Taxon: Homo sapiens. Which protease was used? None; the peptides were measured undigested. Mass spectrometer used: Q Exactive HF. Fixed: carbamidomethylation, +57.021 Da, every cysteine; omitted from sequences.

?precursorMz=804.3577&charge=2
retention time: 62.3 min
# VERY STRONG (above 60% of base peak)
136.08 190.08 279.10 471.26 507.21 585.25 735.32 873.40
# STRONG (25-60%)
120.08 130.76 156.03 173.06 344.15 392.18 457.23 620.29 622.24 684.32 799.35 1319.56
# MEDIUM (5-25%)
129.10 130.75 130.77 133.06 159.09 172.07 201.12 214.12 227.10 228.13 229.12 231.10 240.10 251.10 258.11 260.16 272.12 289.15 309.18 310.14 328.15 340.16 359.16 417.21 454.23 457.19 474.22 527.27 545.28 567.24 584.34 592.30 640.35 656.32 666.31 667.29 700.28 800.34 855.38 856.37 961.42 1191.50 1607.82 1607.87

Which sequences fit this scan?
YDIDLDPETEQVNG
Estimated confidence: high, 99%
Other candidates: none

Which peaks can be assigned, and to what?
190.08 y(2); 289.15 y(3); 417.21 y(4); 873.40 y(8); 279.10 b(2); 392.18 b(3); 507.21 b(4); 620.29 b(5); 735.32 b(6); 961.42 b(8); 1191.50 b(10); 1319.56 b(11); 172.07 y(2)-H2O; 173.06 y(2)-NH3; 272.12 y(3)-NH3; 855.38 y(8)-H2O; 856.37 y(8)-NH3; 251.10 a(2); 592.30 a(5); 201.12 internal DI-CO; 214.12 internal VN; 227.10 internal PE; 228.13 internal QV; 229.12 internal DI; 231.10 internal ET; 240.10 internal EQ-H2O; 258.11 internal EQ; 310.14 internal PET-H2O; 328.15 internal PET; 344.15 internal DID; 359.16 internal TEQ; 457.19 internal PETE; 457.23 internal DIDL; 585.25 internal PETEQ; 684.32 internal PETEQV; 136.08 Y immonium

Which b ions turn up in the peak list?
b2, b3, b4, b5, b6, b8, b10 and b11.

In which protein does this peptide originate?
C-1-tetrahydrofolate synthase, cytoplasmic (MTHFD1, P11586), residues 920 to 933.

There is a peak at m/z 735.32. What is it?
m/z 735.32 is labelled b(6), which refers to the first 6 residues (YDIDLD), charge 1+.